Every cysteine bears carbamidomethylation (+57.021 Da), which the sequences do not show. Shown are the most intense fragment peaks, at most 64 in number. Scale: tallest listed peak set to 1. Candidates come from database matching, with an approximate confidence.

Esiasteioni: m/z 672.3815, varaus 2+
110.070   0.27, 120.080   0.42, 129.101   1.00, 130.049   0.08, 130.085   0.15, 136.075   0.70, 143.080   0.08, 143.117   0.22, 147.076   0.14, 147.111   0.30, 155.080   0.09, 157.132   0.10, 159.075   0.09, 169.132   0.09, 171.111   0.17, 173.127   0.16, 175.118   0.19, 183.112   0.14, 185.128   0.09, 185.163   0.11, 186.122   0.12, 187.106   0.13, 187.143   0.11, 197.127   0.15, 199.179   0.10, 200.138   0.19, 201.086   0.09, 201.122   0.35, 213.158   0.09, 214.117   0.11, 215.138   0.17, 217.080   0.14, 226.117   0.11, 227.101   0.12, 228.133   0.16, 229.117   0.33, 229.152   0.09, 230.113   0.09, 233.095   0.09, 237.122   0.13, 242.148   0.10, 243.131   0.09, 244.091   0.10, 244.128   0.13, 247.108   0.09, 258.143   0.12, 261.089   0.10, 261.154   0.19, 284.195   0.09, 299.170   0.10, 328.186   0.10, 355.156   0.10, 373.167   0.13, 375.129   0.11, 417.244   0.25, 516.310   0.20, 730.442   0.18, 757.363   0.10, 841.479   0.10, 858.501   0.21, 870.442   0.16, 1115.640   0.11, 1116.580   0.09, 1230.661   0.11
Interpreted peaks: y1 (147.111), y2 (261.154), y4 (417.244), y5 (516.310), y7 (730.442), y8 (858.501), y11 (1115.640), y12 (1230.661), b2 (229.117), b4 (373.167), y1-H2O (129.101), y1-NH3 (130.085), y2-NH3 (244.128), y8-NH3 (841.479), b4-H2O (355.156), a2 (201.122), int(SGI) (258.143), int(GIQ) (299.170)
Best hit: IDSGIQTIVGVNK
Certainty: high
Elemental formula: C58H102N16O20
Theoretical neutral mass: 1342.7456 Da
Precursor mass error: +2.1 ppm
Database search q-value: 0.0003
Residues the ladder does not order: S3-G4, T7-I8, G10-V11

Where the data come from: Conditions of this sample: organism: human gut metagenome; material: feces (ex vivo cultured gut microbiota). Cleavage enzyme: trypsin. Acquisition details: instrument Orbitrap Exploris 480, fragmentation HCD.